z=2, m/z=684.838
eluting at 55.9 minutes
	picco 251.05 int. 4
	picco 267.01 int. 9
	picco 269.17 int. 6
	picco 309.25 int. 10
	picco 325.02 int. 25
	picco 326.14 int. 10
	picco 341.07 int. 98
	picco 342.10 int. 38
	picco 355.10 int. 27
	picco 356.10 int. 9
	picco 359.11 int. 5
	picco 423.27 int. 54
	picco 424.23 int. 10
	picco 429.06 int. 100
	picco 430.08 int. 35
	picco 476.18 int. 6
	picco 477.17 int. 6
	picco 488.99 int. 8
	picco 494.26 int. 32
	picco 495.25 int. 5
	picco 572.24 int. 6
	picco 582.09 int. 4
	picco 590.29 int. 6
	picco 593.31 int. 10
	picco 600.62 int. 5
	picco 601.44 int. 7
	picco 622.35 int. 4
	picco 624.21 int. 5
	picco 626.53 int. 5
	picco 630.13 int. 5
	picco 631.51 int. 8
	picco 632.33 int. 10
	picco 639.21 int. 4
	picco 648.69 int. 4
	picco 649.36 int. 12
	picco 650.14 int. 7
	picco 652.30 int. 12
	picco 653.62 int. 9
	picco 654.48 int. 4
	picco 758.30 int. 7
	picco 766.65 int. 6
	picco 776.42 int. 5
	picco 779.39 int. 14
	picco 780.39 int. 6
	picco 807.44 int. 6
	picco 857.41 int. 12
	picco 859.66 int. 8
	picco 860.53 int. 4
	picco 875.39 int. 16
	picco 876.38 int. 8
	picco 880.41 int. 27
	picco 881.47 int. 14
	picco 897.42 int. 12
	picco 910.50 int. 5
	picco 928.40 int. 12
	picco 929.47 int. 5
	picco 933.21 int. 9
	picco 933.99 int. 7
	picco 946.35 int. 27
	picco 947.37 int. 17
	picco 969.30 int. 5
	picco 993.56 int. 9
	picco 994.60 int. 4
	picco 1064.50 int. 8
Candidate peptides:
#1 SGC(+57.02)ALTDAVAPGNK(+8.01) (99%)
Modifications: carbamidomethylation on C3 and a heavy SILAC label on K14 | Theoretical neutral mass: 1367.6595 Da | Bond coverage: 9 of 13 | From protein: Ribosome quality control complex subunit TCF25 (TCF25, Q9BQ70) | Protein positions: 81-94 | Order not fixed by the main ion series: S1-C3, D7-A8, N13-K14
Marked peaks:
423.27	y4+
494.26	y5+
946.35	b10+
880.41	y9+
947.37	b10+ isotope
875.39	b9+
779.39	y8+
881.47	y9+ isotope
857.41	b9-H2O+
928.40	b10-H2O+
424.23	y4+ isotope
326.14	y3+
632.33	y13-H2O++
593.31	y6+
993.56	y10+
876.38	b9+ isotope
1064.50	y11+
758.30	b8-H2O+
476.18	y5-H2O+
590.29	b6+
572.24	b6-H2O+
780.39	y8+ isotope
269.17	y2+
929.47	b10-H2O+ isotope
495.25	y5+ isotope
776.42	b8+
359.11	b4-NH3+
994.60	y10+ isotope
251.05	y2-H2O+

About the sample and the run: The sample was obtained from Homo sapiens. Sample details: strain: RPE-1; material: cell lysate; extract: GFP nanotrap immunoprecipitation; silac channels: GFP (light), GFP-SNX3 (medium), GFP-SNX12 (heavy). Protease for the digest: trypsin. The fragmentation method was CID, and the measurements were made on LTQ Orbitrap Velos. Expect fragment mass errors of up to 0.5 m/z.